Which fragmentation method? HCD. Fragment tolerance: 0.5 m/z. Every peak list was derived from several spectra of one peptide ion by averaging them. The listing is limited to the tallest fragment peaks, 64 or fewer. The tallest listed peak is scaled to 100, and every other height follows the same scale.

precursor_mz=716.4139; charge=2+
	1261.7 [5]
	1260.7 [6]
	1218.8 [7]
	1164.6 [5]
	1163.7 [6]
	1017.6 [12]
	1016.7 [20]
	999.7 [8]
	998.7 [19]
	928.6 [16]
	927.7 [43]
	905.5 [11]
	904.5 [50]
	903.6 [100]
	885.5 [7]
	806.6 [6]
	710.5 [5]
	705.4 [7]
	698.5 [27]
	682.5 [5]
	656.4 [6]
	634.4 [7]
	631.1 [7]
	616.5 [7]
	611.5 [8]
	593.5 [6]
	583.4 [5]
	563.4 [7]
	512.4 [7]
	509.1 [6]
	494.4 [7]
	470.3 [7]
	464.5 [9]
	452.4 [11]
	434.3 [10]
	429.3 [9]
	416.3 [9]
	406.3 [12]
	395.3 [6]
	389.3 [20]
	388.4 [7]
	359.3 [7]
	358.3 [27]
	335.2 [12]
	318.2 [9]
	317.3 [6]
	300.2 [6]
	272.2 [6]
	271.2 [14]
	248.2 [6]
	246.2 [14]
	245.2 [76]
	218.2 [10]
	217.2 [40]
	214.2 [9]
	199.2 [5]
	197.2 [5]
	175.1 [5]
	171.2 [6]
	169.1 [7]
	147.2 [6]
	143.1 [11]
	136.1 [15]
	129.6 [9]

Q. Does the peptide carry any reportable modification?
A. No.

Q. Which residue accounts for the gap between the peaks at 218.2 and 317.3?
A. The observed gap, 99.1, agrees with the residue mass of valine (V), 99.1.

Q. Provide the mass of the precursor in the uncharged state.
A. Applying (m/z − 1.00728) × 2 yields 1430.813 Da.

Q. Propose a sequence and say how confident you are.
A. VNGYAPTITVVVAK [confident, 99%]

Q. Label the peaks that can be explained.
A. 136.1 -> imm(Y) | 147.2 -> y(1) | 197.2 -> b(2)-NH3 | 214.2 -> b(2) | 218.2 -> y(2) | 271.2 -> b(3) | 300.2 -> y(3)-NH3 | 317.3 -> y(3) | 406.3 -> a(4) | 416.3 -> y(4) | 434.3 -> b(4) | 464.5 -> y(9)++ | 616.5 -> y(6) | 927.7 -> y(9) | 928.6 -> y(9) iso1 | 998.7 -> y(10) | 1016.7 -> b(10) | 1017.6 -> b(10) iso1 | 1218.8 -> y(12)

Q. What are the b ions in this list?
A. b2, b3, b4 and b10.

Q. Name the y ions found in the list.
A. y1, y2, y3, y4, y6, y9, y10 and y12.

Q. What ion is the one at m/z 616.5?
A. Peak m/z 616.5 -> y(6): the last 6 residues (TVVVAK), charge 1+.